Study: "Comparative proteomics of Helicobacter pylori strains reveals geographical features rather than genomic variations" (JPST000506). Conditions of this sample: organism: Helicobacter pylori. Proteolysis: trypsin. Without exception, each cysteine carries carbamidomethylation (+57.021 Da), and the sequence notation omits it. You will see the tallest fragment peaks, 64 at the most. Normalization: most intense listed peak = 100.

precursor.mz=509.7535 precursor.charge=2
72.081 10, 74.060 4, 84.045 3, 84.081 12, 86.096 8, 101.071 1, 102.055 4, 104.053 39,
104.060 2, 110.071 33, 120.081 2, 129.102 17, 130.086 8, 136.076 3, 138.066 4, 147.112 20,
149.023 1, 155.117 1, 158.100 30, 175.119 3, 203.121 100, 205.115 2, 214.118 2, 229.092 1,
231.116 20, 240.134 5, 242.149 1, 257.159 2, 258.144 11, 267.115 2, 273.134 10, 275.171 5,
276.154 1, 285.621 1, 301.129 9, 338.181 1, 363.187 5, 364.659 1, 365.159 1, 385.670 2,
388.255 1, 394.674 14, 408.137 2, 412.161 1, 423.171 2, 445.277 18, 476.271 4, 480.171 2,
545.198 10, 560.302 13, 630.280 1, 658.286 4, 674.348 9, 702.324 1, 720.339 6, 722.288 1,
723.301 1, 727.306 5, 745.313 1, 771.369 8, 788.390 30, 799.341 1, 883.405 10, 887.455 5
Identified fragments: immonium V 72.081, immonium Q-NH3 84.045, immonium K-NH3 84.081, immonium L/I 86.096, immonium Q 101.071, immonium M 104.053, y1-H2O 129.102, y1-NH3 130.086, y1 147.112, a2 203.121, internal VN 214.118, b2 231.116, internal LQ 242.149, y2-H2O 257.159, y2-NH3 258.144, y2 275.171, y3 388.255, y4 445.277, y6 674.348, b7-NH3 727.306, y7-NH3 771.369, y7 788.390, y8 887.455
Candidates:
1) MVNDNGLQK (confidence 95%)
Mods: none
Chemical formula: C41H71N13O15S
Monoisotopic mass: 1017.4913 Da
Explained intensity: 62%
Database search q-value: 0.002
Measured neutral mass: 1017.492 Da